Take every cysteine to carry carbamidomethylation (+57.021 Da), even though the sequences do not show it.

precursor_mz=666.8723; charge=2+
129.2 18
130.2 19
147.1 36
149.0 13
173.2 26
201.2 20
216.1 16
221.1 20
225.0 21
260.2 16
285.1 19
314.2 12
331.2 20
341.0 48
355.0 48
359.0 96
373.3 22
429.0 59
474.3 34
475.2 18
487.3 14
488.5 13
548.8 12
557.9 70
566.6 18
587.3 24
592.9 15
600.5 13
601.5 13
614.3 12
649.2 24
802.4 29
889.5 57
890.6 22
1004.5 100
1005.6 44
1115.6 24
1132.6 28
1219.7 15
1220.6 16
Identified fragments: 147.1 [y1 +K], 260.2 [y2 +L], 373.3 [y3 +L], 474.3 [y4 +T], 587.3 [y5 +I], 802.4 [y7 +SQ], 889.5 [y8 +S], 1004.5 [y9 +D], 1132.6 [y10 +Q], 1219.7 [y11 +S], 201.2 [b2 +LS], 130.2 [y1-17], 1115.6 [y10-17], 557.9 [y10-18^2+], 173.2 [a2], 890.6 [y8 isotope], 1005.6 [y9 isotope]
Top candidate: LSQDSSQITLLK - secure
Mods: none
Theoretical neutral mass: 1331.7296 Da
Precursor error: +0.3 ppm
Matched intensity: 51%
Cleavages seen: 10 of 11
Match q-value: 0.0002
Species: Danio rerio
Measured neutral mass: 1331.730 Da
Residues the ladder does not order: S6-Q7

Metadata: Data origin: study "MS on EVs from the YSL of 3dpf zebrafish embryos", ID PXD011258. The sample analysed here came from Danio rerio. The study characterises extracellular vesicles (exosomes) in zebrafish using CD63-pHluorin as a marker. EVs from cultured zebrafish fibroblasts were profiled first. Then EVs from dissociated 3 dpf embryos expressing CD63-pHluorin in the yolk syncytial layer were enriched by GFP-trap and compared with a background pull-down from non-expressing control embryos. Enzymatic digestion was performed using trypsin. How were the spectra acquired? On LTQ Orbitrap, using HCD. Fragment m/z values are accurate only to about 0.5.